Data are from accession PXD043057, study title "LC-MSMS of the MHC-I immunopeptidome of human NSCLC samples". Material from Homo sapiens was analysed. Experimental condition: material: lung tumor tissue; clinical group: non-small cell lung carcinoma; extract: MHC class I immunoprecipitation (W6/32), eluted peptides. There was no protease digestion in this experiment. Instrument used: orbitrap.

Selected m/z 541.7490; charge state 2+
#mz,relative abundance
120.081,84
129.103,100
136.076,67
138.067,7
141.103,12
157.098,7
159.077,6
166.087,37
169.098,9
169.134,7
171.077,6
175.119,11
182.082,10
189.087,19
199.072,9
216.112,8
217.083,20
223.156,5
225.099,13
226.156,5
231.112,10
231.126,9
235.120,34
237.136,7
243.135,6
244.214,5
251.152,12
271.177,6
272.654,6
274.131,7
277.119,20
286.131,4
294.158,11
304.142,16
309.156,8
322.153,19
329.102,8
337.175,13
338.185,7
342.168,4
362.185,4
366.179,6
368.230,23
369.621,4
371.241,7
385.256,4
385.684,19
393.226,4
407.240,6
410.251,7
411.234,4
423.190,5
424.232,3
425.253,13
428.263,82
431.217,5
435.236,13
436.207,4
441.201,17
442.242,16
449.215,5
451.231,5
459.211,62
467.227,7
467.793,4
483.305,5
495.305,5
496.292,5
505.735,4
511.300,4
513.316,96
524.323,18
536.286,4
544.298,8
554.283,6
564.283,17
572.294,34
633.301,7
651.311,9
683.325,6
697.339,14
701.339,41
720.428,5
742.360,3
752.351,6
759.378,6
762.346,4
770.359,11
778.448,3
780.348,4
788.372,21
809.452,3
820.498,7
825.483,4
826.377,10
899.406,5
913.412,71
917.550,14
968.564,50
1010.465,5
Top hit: HPSHLESEF
Est. probability: 99%
Could also be: none close
Calculated mass: 1081.4829 Da
Error: +0.5 ppm
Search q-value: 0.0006
Protein's organism: Homo sapiens
Fragment assignments:
- imm F, 120.081
- y(1), 166.087
- b(2), 235.120
- y(2)-H2O, 277.119
- a(3), 294.158
- b(3)-H2O, 304.142
- b(3), 322.153
- int SHL, 338.185
- b(6)-H2O^2+, 342.168
- b(7)-H2O^2+, 385.684
- a(4), 431.217
- int PSHL, 435.236
- b(4)-H2O, 441.201
- b(4), 459.211
- int SHLE, 467.227
- a(5), 544.298
- b(5)-H2O, 554.283
- int PSHLE, 564.283
- b(5), 572.294
- int PSHLES, 651.311
- b(6)-H2O, 683.325
- b(6), 701.339
- b(7)-H2O, 770.359
- b(7), 788.372
- b(8)-H2O, 899.406